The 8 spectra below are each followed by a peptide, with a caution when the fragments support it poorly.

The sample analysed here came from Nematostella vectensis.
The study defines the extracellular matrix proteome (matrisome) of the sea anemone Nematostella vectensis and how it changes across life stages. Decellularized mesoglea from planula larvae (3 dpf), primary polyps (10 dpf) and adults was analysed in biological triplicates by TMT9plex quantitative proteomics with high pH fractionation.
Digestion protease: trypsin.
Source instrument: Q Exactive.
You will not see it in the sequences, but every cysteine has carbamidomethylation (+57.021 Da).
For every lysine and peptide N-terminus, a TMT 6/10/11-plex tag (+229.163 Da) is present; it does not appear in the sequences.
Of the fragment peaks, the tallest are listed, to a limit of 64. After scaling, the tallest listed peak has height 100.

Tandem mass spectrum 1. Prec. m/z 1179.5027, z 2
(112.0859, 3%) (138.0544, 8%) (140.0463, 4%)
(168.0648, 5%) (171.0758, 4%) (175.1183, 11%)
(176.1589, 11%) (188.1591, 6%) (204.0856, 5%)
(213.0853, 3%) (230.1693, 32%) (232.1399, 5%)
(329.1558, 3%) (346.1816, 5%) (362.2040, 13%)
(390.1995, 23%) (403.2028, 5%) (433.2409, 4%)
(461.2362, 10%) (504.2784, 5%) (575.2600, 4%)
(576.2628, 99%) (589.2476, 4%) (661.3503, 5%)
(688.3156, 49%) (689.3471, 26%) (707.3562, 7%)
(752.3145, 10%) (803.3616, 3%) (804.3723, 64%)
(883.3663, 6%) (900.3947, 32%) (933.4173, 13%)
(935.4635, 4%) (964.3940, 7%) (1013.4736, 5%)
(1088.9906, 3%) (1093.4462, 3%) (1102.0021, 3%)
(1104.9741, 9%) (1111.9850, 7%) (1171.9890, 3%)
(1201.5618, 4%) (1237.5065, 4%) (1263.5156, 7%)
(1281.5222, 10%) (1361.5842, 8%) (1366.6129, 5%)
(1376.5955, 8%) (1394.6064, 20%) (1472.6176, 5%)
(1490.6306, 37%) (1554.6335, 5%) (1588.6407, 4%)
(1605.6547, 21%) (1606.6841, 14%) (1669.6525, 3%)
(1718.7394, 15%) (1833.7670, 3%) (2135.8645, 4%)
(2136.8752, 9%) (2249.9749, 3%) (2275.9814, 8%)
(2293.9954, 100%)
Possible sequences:
- CADIN(+0.98)ECSTIPDVCM(+15.99)NGR 0.99
Precursor neutral mass: 2356.991 Da
Order taken from the database: S8-T9, P11-D12, V13-M15
Fragment assignments: 175.1183: y1 | 232.1399: y2 | 346.1816: y3 | 752.3145: y6 | 964.3940: y8 | 1554.6335: y13 | 1669.6525: y14 | 390.1995: b1 | 461.2362: b2 | 576.2628: b3 | 689.3471: b4 | 804.3723: b5 | 933.4173: b6 | 1093.4462: b7 | 1281.5222: b9 | 1394.6064: b10 | 1606.6841: b12 | 329.1558: y3-NH3 | 589.2476: y5-CH4SO | 688.3156: y6-CH4SO | 900.3947: y8-CH4SO | 1013.4736: y9-CH4SO | 1201.5618: y11-CH4SO | 1361.5842: y12-CH4SO | 1490.6306: y13-CH4SO | 1605.6547: y14-CH4SO | 1718.7394: y15-CH4SO | 883.3663: y15-NH3++ | 1833.7670: y16-CH4SO | 1263.5156: b9-H2O | 1376.5955: b10-H2O | 362.2040: a1 | 433.2409: a2 | 661.3503: a4 | 1366.6129: a10 | 213.0853: internal PD | 112.0859: immonium R-NH3 | 230.1693: whole tag

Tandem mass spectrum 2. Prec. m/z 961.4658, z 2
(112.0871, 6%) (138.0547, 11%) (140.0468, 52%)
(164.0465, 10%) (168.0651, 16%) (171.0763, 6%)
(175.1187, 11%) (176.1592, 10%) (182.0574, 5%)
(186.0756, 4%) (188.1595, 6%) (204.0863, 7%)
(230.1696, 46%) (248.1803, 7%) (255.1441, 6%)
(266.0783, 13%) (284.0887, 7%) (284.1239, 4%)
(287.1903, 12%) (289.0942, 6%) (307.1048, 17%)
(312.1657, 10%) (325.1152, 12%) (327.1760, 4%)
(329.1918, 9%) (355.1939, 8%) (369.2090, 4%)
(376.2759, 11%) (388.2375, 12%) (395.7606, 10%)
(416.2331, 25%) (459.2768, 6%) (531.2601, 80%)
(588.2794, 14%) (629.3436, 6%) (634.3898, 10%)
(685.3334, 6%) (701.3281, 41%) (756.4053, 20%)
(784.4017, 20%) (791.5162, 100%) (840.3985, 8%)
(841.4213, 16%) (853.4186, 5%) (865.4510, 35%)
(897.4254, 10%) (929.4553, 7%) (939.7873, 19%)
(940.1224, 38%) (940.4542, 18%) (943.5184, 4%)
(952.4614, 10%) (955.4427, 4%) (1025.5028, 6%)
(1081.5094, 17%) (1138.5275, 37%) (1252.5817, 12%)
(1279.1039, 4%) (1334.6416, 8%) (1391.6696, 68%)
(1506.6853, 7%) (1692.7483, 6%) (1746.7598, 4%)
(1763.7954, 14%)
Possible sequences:
- GEDGPVGPSGPP(+15.99)GPM(+15.99)GPR 0.30
- GEDGPVGPSGPP(+15.99)GP(+15.99)MGPR 0.20
- GEDGPVGPSGP(+15.99)P(+15.99)GPMGPR 0.20
- none of these 0.30
Same sequence; the site is what is uncertain.
Precursor neutral mass: 1920.917 Da
Fragment assignments for the first candidate: 175.1187: y1 | 329.1918: y3 | 840.3985: y8 | 897.4254: y9 | 1081.5094: y11 | 1138.5275: y12 | 1334.6416: y14 | 1391.6696: y15 | 1506.6853: y16 | 287.1903: b1 | 416.2331: b2 | 531.2601: b3 | 588.2794: b4 | 685.3334: b5 | 784.4017: b6 | 841.4213: b7 | 1025.5028: b9 | 255.1441: y2-NH3 | 312.1657: y3-NH3 | 388.2375: a2 | 756.4053: a6 | 952.4614: p-H2O++ | 112.0871: immonium R-NH3 | 230.1696: whole tag

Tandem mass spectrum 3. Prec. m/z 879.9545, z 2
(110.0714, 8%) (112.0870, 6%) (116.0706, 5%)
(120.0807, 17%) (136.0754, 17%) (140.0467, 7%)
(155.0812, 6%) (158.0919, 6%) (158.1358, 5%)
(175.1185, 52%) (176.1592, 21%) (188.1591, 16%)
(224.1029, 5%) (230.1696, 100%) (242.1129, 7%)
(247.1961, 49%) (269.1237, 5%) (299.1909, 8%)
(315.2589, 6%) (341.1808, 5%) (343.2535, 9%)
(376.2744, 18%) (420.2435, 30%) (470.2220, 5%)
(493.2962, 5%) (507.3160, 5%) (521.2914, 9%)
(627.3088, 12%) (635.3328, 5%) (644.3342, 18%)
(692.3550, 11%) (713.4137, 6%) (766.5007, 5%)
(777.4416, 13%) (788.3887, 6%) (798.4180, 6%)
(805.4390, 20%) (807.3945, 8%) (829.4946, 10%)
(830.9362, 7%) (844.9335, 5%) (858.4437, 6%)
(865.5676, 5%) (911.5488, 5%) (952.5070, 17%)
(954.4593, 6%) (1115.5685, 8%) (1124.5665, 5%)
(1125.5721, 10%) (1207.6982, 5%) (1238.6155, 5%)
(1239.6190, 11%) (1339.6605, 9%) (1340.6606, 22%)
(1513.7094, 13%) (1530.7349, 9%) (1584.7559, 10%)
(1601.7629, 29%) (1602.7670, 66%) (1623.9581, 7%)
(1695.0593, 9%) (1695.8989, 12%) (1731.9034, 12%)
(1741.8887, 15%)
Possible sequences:
- W(+3.99)TNGLFYPGSVER 0.90
Precursor neutral mass: 1757.894 Da
Order taken from the database: P8-E12
Fragment assignments: 175.1185: y1 | 644.3342: y6 | 807.3945: y7 | 954.4593: y8 | 1124.5665: y10 | 1238.6155: y11 | 1339.6605: y12 | 420.2435: b1 | 521.2914: b2 | 635.3328: b3 | 692.3550: b4 | 805.4390: b5 | 952.5070: b6 | 1115.5685: b7 | 158.0919: y1-NH3 | 627.3088: y6-NH3 | 493.2962: a2 | 777.4416: a5 | 224.1029: internal PGS-H2O | 242.1129: internal PGS | 341.1808: internal PGSV | 470.2220: internal PGSVE | 112.0870: immonium R-NH3 | 120.0807: immonium F | 136.0754: immonium Y | 230.1696: whole tag

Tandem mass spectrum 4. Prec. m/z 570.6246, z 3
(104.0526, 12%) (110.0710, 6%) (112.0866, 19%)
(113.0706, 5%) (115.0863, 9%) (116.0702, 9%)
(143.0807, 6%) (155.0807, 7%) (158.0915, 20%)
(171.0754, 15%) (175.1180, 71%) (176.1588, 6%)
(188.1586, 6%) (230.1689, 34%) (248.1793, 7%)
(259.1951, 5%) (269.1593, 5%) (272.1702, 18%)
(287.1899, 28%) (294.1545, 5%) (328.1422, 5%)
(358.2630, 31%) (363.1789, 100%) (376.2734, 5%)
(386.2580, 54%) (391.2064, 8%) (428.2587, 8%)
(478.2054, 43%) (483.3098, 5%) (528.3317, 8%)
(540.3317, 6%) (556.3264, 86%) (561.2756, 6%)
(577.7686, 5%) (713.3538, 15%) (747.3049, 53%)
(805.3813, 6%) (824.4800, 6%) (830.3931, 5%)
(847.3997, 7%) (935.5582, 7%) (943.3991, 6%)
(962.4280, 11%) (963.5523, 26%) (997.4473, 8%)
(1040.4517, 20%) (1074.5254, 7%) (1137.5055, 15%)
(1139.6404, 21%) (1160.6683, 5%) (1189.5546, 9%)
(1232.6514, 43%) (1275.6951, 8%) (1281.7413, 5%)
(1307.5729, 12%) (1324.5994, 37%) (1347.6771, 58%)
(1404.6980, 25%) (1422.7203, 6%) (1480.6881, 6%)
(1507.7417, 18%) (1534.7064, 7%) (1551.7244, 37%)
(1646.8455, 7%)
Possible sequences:
- GVP(+15.99)GPPGRPGDDGMR 0.60
- none of these 0.40
Precursor neutral mass: 1708.852 Da
Fragment assignments: 175.1180: y1 | 363.1789: y3 | 478.2054: y4 | 747.3049: y7 | 577.7686: y11++ | 1324.5994: y13 | 287.1899: b1 | 386.2580: b2 | 556.3264: b4 | 963.5523: b8 | 1232.6514: b11 | 1347.6771: b12 | 1404.6980: b13 | 158.0915: y1-NH3 | 943.3991: y9-NH3 | 1040.4517: y10-NH3 | 1137.5055: y11-NH3 | 1307.5729: y13-NH3 | 259.1951: a1 | 358.2630: a2 | 528.3317: a4 | 935.5582: a8 | 143.0807: internal P(+15.99)G-CO | 155.0807: internal GP | 171.0754: internal P(+15.99)G | 104.0526: immonium M | 112.0866: immonium R-NH3 | 230.1689: whole tag

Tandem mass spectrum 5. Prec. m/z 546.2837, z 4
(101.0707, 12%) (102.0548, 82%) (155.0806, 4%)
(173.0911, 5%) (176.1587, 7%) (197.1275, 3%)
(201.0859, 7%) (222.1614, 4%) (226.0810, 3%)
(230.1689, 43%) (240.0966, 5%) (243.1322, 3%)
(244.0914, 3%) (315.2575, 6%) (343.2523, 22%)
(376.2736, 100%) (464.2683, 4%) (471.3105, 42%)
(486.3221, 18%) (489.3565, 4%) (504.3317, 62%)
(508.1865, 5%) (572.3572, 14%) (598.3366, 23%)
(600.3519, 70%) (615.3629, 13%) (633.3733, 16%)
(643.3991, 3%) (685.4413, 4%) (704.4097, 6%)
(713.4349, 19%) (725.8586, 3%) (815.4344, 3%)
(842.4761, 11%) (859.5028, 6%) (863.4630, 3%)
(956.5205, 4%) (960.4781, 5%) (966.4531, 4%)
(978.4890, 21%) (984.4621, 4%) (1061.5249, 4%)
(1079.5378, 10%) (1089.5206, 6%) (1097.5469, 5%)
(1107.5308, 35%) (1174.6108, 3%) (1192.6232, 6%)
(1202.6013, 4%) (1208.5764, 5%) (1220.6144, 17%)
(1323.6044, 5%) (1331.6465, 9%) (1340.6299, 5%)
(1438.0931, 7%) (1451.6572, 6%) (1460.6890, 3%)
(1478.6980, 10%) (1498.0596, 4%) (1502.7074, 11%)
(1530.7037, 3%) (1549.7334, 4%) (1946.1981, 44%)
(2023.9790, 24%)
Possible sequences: none found
Precursor neutral mass: 2181.106 Da

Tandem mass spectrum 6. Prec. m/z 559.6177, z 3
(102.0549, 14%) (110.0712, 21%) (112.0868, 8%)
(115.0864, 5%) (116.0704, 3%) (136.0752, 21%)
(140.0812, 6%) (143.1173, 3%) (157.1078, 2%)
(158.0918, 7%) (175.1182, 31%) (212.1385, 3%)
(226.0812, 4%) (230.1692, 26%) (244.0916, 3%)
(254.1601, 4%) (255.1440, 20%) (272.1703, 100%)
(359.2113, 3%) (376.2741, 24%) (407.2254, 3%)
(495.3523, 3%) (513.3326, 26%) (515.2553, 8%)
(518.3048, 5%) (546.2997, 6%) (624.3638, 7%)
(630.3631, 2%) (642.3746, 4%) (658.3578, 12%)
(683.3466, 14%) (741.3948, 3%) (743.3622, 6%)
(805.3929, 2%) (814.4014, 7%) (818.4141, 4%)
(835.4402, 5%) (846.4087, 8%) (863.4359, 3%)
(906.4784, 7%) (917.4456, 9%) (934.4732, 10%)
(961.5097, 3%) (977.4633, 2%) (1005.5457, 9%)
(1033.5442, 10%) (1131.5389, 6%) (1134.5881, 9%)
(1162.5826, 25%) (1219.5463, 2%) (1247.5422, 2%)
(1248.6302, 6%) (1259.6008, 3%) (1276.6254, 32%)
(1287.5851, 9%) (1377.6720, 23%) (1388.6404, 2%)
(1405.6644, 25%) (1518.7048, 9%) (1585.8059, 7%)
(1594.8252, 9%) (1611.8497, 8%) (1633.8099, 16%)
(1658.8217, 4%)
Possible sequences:
- CRPGYAVQ(+0.98)NEPR 0.98
Precursor neutral mass: 1675.831 Da
Order taken from the database: C1-R2, P3-G4
Fragment assignments: 175.1182: y1 | 272.1703: y2 | 515.2553: y4 | 743.3622: y6 | 814.4014: y7 | 977.4633: y8 | 1131.5389: y10 | 546.2997: b2 | 863.4359: b5 | 934.4732: b6 | 1033.5442: b7 | 1162.5826: b8 | 1276.6254: b9 | 1405.6644: b10 | 157.1078: y1-H2O | 158.0918: y1-NH3 | 254.1601: y2-H2O | 255.1440: y2-NH3 | 683.3466: b4-NH3 | 846.4087: b5-NH3 | 917.4456: b6-NH3 | 1259.6008: b9-NH3 | 1388.6404: b10-NH3 | 518.3048: a2 | 835.4402: a5 | 906.4784: a6 | 1005.5457: a7 | 1134.5881: a8 | 1248.6302: a9 | 1377.6720: a10 | 244.0916: internal Q(+0.98)N | 102.0549: immonium E | 112.0868: immonium R-NH3 | 136.0752: immonium Y | 230.1692: whole tag

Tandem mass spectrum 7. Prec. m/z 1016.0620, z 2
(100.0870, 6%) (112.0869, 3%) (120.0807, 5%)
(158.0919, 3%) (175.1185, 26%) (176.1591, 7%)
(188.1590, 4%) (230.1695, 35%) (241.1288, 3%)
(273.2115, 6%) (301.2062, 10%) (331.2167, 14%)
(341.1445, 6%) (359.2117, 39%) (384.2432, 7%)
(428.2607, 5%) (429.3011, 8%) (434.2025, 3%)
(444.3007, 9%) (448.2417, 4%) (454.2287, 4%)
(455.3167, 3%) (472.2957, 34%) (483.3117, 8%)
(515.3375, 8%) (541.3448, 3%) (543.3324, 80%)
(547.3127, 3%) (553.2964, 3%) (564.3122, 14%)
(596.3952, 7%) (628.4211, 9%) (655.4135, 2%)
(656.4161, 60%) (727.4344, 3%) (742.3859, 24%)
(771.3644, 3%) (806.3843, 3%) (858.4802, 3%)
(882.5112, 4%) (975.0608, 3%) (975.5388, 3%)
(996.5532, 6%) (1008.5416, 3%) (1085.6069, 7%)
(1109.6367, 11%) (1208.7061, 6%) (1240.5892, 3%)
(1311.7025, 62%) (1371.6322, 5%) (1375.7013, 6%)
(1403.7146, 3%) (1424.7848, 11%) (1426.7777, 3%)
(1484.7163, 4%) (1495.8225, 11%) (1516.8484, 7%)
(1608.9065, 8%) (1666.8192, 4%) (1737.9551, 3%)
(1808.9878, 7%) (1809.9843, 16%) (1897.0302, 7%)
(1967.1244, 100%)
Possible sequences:
- ELALPENLVW(+31.99)IGLM(+15.99)R 0.90
Precursor neutral mass: 2030.109 Da
Order taken from the database: P5-E6, I11-M14
Fragment assignments: 175.1185: y1 | 1375.7013: y11 | 359.2117: b1 | 472.2957: b2 | 543.3324: b3 | 656.4161: b4 | 882.5112: b6 | 996.5532: b7 | 1109.6367: b8 | 1208.7061: b9 | 1426.7777: b10 | 158.0919: y1-NH3 | 428.2607: y4-CH4SO | 541.3448: y5-CH4SO | 806.3843: y6-NH3 | 858.4802: y7-CH4SO | 1085.6069: y9-CH4SO | 1311.7025: y11-CH4SO | 1424.7848: y12-CH4SO | 1495.8225: y13-CH4SO | 1608.9065: y14-CH4SO | 331.2167: a1 | 444.3007: a2 | 515.3375: a3 | 628.4211: a4 | 341.1445: internal PEN | 454.2287: internal LPEN | 553.2964: internal PENLV | 771.3644: internal PENLVW(+31.99) | 112.0869: immonium R-NH3 | 230.1695: whole tag

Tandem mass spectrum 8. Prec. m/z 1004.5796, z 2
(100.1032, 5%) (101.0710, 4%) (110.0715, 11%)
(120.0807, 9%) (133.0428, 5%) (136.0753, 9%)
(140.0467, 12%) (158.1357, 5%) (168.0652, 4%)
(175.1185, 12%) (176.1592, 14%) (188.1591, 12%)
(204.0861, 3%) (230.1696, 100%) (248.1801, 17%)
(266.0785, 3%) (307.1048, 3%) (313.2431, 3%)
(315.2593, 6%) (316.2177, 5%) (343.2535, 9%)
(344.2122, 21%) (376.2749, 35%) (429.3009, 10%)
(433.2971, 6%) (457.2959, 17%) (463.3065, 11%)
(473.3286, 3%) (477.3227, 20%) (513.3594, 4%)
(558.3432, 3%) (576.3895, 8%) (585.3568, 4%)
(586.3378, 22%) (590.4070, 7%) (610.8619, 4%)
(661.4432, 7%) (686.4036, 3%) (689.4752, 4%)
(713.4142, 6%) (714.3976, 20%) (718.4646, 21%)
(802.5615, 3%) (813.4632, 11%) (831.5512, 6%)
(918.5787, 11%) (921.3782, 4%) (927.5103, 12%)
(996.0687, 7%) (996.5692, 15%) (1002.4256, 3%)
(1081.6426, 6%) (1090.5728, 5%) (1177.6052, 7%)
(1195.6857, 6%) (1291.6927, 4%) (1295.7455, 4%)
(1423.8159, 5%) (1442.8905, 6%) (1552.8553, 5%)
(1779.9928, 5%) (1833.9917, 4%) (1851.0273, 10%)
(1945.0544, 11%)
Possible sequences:
- NLQ(+0.98)QVNYSIGALTK 0.75
- NLQQ(+0.98)VNYSIGALTK 0.25
Same sequence; the site is what is uncertain.
Precursor neutral mass: 2007.145 Da
Fragment assignments for the first candidate: 376.2749: y1 | 477.3227: y2 | 590.4070: y3 | 661.4432: y4 | 718.4646: y5 | 831.5512: y6 | 918.5787: y7 | 1081.6426: y8 | 1195.6857: y9 | 344.2122: b1 | 457.2959: b2 | 586.3378: b3 | 714.3976: b4 | 813.4632: b5 | 927.5103: b6 | 1090.5728: b7 | 1177.6052: b8 | 316.2177: a1 | 429.3009: a2 | 558.3432: a3 | 686.4036: a4 | 996.0687: p-NH3++ | 101.0710: immonium Q | 136.0753: immonium Y | 230.1696: whole tag | 996.5692: p-NH3++ isotope